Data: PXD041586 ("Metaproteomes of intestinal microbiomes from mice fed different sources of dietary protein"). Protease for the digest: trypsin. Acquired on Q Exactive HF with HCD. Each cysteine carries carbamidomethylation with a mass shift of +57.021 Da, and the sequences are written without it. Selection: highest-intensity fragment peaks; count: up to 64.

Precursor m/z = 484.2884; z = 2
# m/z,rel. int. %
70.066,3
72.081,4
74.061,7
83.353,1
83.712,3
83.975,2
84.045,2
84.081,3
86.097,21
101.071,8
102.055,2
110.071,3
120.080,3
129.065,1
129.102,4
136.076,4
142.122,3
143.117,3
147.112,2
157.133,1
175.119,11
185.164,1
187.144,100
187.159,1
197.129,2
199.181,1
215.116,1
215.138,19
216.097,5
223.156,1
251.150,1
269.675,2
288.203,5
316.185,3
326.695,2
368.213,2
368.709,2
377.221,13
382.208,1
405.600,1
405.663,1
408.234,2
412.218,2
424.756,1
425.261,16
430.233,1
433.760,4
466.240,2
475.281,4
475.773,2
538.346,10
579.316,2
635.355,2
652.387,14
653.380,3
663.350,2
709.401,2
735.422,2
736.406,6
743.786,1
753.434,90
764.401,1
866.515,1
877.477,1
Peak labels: 175.119 (y(1)) | 288.203 (y(2)) | 425.261 (y(3)) | 538.346 (y(4)) | 269.675 (y(4)++) | 652.387 (y(5)) | 326.695 (y(5)++) | 753.434 (y(6)) | 377.221 (y(6)++) | 866.515 (y(7)) | 433.760 (y(7)++) | 215.138 (b(2)) | 316.185 (b(3)) | 430.233 (b(4)) | 408.234 (y(3)-NH3) | 635.355 (y(5)-NH3) | 735.422 (y(6)-H2O) | 736.406 (y(6)-NH3) | 368.213 (y(6)-H2O++) | 368.709 (y(6)-NH3++) | 424.756 (y(7)-H2O++) | 197.129 (b(2)-H2O) | 412.218 (b(4)-H2O) | 663.350 (b(6)-NH3) | 74.061 (a(1)) | 187.144 (a(2)) | 475.281 (p-H2O++) | 475.773 (p-NH3++) | 216.097 (int TN) | 223.156 (int IH-CO) | 251.150 (int IH) | 466.240 (int TNIH) | 86.097 (imm L/I) | 110.071 (imm H)
Sequence: TITNIHLR, 99%
Molecular formula: C42H74N14O12
Precursor mass error: +1.2 ppm
Intensity explained: 84%
Bonds covered: 7 of 7
Termini: one end was not made by the enzyme
Order not fixed by the main ion series: none